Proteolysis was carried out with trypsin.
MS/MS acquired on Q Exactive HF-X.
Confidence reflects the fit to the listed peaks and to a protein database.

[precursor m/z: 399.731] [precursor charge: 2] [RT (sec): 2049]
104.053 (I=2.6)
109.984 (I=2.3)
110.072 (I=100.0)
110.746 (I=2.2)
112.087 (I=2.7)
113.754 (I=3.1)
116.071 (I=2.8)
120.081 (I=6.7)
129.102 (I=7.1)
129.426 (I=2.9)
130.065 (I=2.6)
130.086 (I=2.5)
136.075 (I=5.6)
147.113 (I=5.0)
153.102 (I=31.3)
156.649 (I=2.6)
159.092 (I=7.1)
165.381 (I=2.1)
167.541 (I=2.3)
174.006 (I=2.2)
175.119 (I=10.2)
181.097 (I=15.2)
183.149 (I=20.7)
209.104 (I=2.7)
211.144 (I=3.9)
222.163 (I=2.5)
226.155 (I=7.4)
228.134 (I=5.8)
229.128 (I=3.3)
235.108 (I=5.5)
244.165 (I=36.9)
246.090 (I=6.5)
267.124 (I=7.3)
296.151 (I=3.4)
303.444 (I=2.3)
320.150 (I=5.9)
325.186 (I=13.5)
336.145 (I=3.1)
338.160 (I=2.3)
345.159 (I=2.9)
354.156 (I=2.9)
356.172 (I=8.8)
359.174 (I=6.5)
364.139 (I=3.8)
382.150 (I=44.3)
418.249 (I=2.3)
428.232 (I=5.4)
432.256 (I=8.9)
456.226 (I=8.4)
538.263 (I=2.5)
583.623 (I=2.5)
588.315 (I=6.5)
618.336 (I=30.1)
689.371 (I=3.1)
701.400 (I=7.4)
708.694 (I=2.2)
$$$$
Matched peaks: 147.113 -> y1 | 244.165 -> y2 | 588.315 -> y5 | 701.400 -> y6 | 211.144 -> b2 | 325.186 -> b3 | 456.226 -> b4 | 129.102 -> y1-H2O | 130.086 -> y1-NH3 | 226.155 -> y2-H2O | 229.128 -> y4-NH3++ | 538.263 -> b5-NH3 | 183.149 -> a2 | 428.232 -> a4 | 345.159 -> int(NMV) | 359.174 -> int(LNM) | 104.053 -> immonium M
Top candidate: PLNMVPK
Probability: 0.99
Monoisotopic mass: 797.4469 Da; Explained intensity: 28%; Peptide ends: one end was not made by the enzyme; Residues the ladder does not order: none